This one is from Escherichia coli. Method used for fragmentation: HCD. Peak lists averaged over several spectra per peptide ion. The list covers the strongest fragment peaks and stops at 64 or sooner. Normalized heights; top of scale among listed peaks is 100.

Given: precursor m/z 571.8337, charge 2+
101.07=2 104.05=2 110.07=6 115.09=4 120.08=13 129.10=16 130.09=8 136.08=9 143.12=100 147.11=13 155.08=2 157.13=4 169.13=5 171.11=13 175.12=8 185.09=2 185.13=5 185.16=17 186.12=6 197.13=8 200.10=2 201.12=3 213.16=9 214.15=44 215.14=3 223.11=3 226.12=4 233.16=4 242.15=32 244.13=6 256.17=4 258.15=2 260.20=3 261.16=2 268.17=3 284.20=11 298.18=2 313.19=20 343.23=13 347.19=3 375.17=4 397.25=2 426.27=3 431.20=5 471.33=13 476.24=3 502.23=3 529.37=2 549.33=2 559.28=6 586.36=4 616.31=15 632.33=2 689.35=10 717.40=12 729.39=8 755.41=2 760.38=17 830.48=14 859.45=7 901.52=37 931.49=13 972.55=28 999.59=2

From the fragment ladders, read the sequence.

The precursor at m/z 571.8337, charge 2+, has a neutral mass of 1141.653 Da.

The y-ion series, read from the C-terminus, with a start of 19.018 (water plus a proton):
y1 147.11: +128.09 = K
y3 343.23: +196.12 = a gap, perhaps P + V
y4 471.33: +128.10 = K
y5 586.36: +115.03 = D
y6 717.40: +131.04 = M
y7 830.48: +113.08 = L/I
y8 901.52: +71.04 = A
y9 972.55: +71.03 = A
Intact peptide (MH+) less the final y ion: 170.11 = a gap, perhaps A + V, or G + L/I

The b series goes from the N-terminus, and its starting value is a proton (1.007):
b 171.11: +170.10 = a gap, perhaps A + V, or G + L/I
b 242.15: +71.04 = A
b 313.19: +71.04 = A
b 426.27: +113.08 = L/I

What the steps support is [gap 170.10]AALMDK[gap 196.12]K; they leave the rest open. I and L are not distinguished.

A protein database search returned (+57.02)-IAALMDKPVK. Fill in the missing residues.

(+57.02)-I accounts for the 170.10 gap (calc. 170.106).
PV accounts for the 196.12 gap (calc. 196.121).
Its calculated mass is 1141.653 Da, and the precursor gives 1141.653.

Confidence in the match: confident
Matched peaks:
* 104.05 = immonium M
* 129.10 = y1-H2O
* 130.09 = y1-NH3
* 143.12 = a1
* 147.11 = y1
* 157.13 = internal AL-CO
* 169.13 = internal PV-CO
* 171.11 = b1
* 185.13 = internal AL
* 197.13 = internal PV
* 214.15 = a2
* 242.15 = b2
* 244.13 = internal DK
* 256.17 = internal AAL
* 313.19 = b3
* 343.23 = y3
* 375.17 = internal MDK
* 426.27 = b4
* 431.20 = internal ALMD
* 471.33 = y4
* 586.36 = y5
* 717.40 = y6
* 830.48 = y7
* 901.52 = y8
* 972.55 = y9